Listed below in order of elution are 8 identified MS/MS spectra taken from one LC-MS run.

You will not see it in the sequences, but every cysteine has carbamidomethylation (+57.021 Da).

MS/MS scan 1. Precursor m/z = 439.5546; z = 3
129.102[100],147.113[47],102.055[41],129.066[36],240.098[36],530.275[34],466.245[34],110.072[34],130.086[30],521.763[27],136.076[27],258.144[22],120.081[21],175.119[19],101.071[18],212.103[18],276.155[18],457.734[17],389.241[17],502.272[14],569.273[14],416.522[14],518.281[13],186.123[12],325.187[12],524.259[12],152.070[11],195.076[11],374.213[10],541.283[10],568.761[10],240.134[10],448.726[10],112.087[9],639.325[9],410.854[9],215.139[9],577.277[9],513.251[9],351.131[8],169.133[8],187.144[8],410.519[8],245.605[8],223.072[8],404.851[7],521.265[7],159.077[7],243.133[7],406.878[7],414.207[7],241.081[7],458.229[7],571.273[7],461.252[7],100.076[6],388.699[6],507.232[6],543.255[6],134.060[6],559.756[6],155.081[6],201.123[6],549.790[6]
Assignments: 147.113 [y1]; 276.155 [y2]; 389.241 [y3]; 518.281 [y4]; 466.245 [y7++]; 530.275 [y8++]; 129.102 [y1-H2O]; 130.086 [y1-NH3]; 258.144 [y2-H2O]; 457.734 [y7-NH3++]; 521.265 [y8-H2O++]; 521.763 [y8-NH3++]; 240.098 [b2-H2O]; 241.081 [b2-NH3]; 524.259 [b4-H2O]; 102.055 [a1]; 414.207 [int(RQE)]; 541.283 [int(QQRQ)]; 543.255 [int(RQEE)]; 101.071 [imm(Q)]; 112.087 [imm(R-NH3)]
Best match: EQQRQEELEK
Match probability: 99%
Species: Homo sapiens

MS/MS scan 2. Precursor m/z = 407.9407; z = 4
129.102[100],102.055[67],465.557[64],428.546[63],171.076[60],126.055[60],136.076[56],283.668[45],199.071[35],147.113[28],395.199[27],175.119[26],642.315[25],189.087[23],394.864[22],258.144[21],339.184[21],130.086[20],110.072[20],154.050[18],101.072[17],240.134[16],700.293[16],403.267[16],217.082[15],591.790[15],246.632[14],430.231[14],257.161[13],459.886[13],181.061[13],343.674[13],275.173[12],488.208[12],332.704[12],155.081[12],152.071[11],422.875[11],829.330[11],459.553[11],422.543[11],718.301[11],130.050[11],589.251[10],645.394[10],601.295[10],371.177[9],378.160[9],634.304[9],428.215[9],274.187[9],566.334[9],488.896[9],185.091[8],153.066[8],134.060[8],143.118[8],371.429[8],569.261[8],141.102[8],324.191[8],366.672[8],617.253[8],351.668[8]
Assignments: 147.113 [y1]; 275.173 [y2]; 403.267 [y3]; 566.334 [y4]; 283.668 [y4++]; 591.790 [y9++]; 394.864 [y9+++]; 642.315 [y10++]; 428.546 [y10+++]; 217.082 [b2]; 129.102 [y1-H2O]; 130.086 [y1-NH3]; 257.161 [y2-H2O]; 258.144 [y2-NH3]; 339.184 [y5-H2O++]; 199.071 [b2-H2O]; 102.055 [a1]; 189.087 [a2]; 488.208 [int(SRED)]; 101.072 [imm(Q)]; 136.076 [imm(Y)]; 395.199 [y9+++ isotope]
Best match: ESETSREDEYKQK
Match probability: 99%
Species: Homo sapiens

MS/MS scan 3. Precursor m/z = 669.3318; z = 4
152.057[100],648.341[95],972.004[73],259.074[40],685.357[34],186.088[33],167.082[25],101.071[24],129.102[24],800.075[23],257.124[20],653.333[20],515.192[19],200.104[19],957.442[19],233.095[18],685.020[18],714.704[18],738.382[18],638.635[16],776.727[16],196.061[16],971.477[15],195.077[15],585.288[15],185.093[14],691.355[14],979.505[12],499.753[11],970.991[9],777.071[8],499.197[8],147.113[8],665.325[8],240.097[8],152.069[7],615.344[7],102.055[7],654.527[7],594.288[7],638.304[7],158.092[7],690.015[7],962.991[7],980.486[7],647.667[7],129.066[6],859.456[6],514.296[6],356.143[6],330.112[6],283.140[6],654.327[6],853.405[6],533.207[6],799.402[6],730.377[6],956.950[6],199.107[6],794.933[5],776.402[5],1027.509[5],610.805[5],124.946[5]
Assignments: 147.113 [y1]; 514.296 [y5]; 615.344 [y6]; 730.377 [y7]; 972.004 [y18++]; 648.341 [y18+++]; 714.704 [y20+++]; 738.382 [y21+++]; 776.402 [y22+++]; 800.075 [y23+++]; 533.207 [b5]; 129.102 [y1-H2O]; 962.991 [y18-H2O++]; 1027.509 [y19-NH3++]; 259.074 [b2-H2O]; 330.112 [b3-H2O]; 515.192 [b5-H2O]; 102.055 [a1]; 653.333 [precursor-CH4SO++++]; 257.124 [int(ANA)]; 356.143 [int(PEE)]; 101.071 [imm(Q)]
Best match: EM(ox)ANAAQPEESTKKEGVKDTPQAAK
Match probability: 90%
Species: Homo sapiens

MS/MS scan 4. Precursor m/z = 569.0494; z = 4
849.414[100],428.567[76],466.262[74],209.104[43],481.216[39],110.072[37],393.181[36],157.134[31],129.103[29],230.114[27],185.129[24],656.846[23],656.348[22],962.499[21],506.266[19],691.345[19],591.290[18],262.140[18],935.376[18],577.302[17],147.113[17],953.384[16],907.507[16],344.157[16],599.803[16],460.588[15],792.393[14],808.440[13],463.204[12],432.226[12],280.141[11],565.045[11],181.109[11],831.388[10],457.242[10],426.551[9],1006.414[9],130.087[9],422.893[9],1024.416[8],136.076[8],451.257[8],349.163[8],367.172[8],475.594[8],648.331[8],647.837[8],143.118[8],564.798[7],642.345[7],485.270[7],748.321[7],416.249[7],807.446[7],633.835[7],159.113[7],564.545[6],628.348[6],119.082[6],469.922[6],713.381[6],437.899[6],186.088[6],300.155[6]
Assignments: 147.113 [y1]; 262.140 [y2]; 393.181 [y3]; 506.266 [y4]; 577.302 [y5]; 691.345 [y6]; 792.393 [y7]; 849.414 [y8]; 962.499 [y9]; 209.104 [b2]; 280.141 [b3]; 367.172 [b4]; 481.216 [b5]; 599.803 [b11++]; 656.348 [b12++]; 437.899 [b12+++]; 475.594 [b13+++]; 129.103 [y1-H2O]; 130.087 [y1-NH3]; 349.163 [b4-H2O]; 463.204 [b5-H2O]; 591.290 [b11-NH3++]; 647.837 [b12-NH3++]; 181.109 [a2]; 564.545 [precursor-H2O++++]; 564.798 [precursor-NH3++++]; 157.134 [int(AI-CO)]; 185.129 [int(AI)]; 186.088 [int(NA)]; 230.114 [int(AAS)]; 344.157 [int(AASN)]; 110.072 [imm(H)]; 136.076 [imm(Y)]; 565.045 [precursor-NH3++++ isotope]; 656.846 [b12++ isotope]
Best match: HAASNPSKKYNILGTNAIMDK
Match probability: 99%
Species: Homo sapiens

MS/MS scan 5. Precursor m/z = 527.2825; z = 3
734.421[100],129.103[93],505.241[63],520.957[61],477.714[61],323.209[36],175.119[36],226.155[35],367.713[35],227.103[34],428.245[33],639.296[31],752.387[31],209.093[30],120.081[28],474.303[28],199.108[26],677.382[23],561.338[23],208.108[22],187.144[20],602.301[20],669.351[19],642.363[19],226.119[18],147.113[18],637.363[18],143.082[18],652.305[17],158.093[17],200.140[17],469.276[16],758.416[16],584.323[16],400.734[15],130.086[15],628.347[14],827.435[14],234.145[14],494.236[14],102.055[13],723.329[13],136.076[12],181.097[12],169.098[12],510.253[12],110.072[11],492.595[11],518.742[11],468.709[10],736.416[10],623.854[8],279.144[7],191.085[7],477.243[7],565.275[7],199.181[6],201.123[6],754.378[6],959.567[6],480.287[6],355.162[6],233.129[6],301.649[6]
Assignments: 175.119 [y1]; 474.303 [y4]; 637.363 [y5]; 734.421 [y6]; 367.713 [y6++]; 959.567 [y8]; 480.287 [y8++]; 428.245 [y11+++]; 677.382 [y12++]; 226.119 [b2]; 158.093 [y1-NH3]; 208.108 [b2-H2O]; 209.093 [b2-NH3]; 279.144 [b3-H2O]; 505.241 [b5-H2O]; 827.435 [b8-H2O]; 520.957 [precursor-H2O+++]; 323.209 [int(PPK)]; 102.055 [imm(E)]; 136.076 [imm(Y)]
Best match: QPAPEPPKPYSLVR with an M+1 precursor
Match probability: 85%
Species: Homo sapiens

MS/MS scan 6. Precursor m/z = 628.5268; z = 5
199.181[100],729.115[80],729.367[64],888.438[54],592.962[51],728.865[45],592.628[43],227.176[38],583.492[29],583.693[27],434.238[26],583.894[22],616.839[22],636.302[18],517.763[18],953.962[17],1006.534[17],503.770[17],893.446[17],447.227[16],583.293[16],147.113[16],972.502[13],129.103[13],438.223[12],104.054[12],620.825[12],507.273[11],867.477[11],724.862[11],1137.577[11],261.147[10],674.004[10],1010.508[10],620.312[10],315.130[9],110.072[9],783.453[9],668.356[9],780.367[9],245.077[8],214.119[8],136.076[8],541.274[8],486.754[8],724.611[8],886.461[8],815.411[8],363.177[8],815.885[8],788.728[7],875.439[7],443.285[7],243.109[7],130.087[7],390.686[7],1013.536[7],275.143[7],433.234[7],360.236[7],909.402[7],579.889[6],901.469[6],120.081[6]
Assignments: 147.113 [y1]; 867.477 [y8]; 434.238 [y8++]; 541.274 [y15+++]; 888.438 [y17++]; 592.628 [y17+++]; 953.962 [y18++]; 1010.508 [y19++]; 674.004 [y19+++]; 788.728 [y23+++]; 583.293 [y29^5]; 227.176 [b2]; 1006.534 [b11]; 503.770 [b11++]; 129.103 [y1-H2O]; 130.087 [y1-NH3]; 199.181 [a2]; 363.177 [int(PAGH)]; 104.054 [imm(M)]; 110.072 [imm(H)]; 583.492 [y29^5 isotope]; 583.693 [y29^5 2nd isotope]; 583.894 [y29^5 3rd isotope]; 592.962 [y17+++ isotope]
Best match: LLPAGHSVSGSLLMPGHEASSKDPNHSTALK
Match probability: 90%
Species: Homo sapiens

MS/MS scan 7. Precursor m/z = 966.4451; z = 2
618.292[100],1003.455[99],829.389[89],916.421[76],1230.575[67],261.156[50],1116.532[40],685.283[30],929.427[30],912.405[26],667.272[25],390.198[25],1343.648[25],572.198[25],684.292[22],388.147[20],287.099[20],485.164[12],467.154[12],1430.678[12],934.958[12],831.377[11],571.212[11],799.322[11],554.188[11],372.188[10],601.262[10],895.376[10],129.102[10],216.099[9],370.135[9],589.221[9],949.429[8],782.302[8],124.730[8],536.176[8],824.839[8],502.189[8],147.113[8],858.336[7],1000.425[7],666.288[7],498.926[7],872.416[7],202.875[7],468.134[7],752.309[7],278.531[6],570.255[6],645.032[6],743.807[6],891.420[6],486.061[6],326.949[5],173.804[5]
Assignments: 147.113 [y1]; 261.156 [y2]; 390.198 [y3]; 618.292 [y5]; 829.389 [y7]; 916.421 [y8]; 1003.455 [y9]; 1116.532 [y10]; 1230.575 [y11]; 1343.648 [y12]; 1430.678 [y13]; 287.099 [b3]; 388.147 [b4]; 502.189 [b5]; 589.221 [b6]; 929.427 [b9]; 129.102 [y1-H2O]; 372.188 [y3-H2O]; 601.262 [y5-NH3]; 370.135 [b4-H2O]; 485.164 [b5-NH3]; 571.212 [b6-H2O]; 572.198 [b6-NH3]; 684.292 [b7-H2O]; 685.283 [b7-NH3]; 799.322 [b8-NH3]; 912.405 [b9-NH3]; 216.099 [int(NT)]
Best match: N(deam)GNTNSLNLSSPNPMENK
Match probability: 85%
Runners-up: NGN(deam)TNSLNLSSPNPMENK - 15%
The site of the modification is ambiguous.
Species: Homo sapiens

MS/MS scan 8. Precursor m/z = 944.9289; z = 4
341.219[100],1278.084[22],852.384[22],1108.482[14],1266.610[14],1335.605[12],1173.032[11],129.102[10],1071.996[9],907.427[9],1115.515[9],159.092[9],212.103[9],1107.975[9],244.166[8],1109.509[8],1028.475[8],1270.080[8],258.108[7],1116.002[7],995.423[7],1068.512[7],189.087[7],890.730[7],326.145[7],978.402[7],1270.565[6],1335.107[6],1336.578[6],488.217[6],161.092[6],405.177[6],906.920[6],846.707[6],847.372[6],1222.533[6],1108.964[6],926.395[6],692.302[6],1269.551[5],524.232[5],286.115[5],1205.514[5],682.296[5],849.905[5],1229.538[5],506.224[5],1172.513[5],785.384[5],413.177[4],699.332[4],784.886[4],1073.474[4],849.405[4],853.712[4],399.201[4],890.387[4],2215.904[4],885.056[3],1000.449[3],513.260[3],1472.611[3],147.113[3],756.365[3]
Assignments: 147.113 [y1]; 244.166 [y2]; 341.219 [y3]; 513.260 [y5]; 756.365 [y7]; 1068.512 [y10]; 1266.610 [y12]; 784.886 [y15++]; 849.405 [y16++]; 906.920 [y17++]; 1028.475 [y19++]; 1071.996 [y20++]; 1115.515 [y21++]; 1172.513 [y22++]; 1229.538 [y23++]; 1278.084 [y24++]; 852.384 [y24+++]; 1335.107 [y25++]; 890.387 [y25+++]; 189.087 [b2]; 524.232 [b5]; 995.423 [b9]; 1222.533 [b11]; 129.102 [y1-H2O]; 1269.551 [y24-NH3++]; 258.108 [b3-H2O]; 405.177 [b4-H2O]; 506.224 [b5-H2O]; 692.302 [b6-H2O]; 978.402 [b9-NH3]; 1205.514 [b11-NH3]; 161.092 [a2]; 212.103 [int(NP)]; 286.115 [int(GNN)]; 326.145 [int(NPN)]; 399.201 [int(GNNI)]; 413.177 [int(PNNS)]; 159.092 [imm(W)]; 785.384 [y15++ isotope]; 849.905 [y16++ isotope]; 907.427 [y17++ isotope]; 1335.605 [y25++ isotope]
Best match: TSSFTWGNNINPNNSSGWDESSKPTPSQGWGDPPK
Match probability: 99%
Species: Homo sapiens

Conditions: The sample was obtained from Homo sapiens. Conditions of this sample: strain: HEK293T; medium: DMEM with 10% fetal calf serum and 2 mM glutamine; method: Q Exactive, HCD, label-free. Digestion: trypsin. The technique used to fragment the peptides was HCD.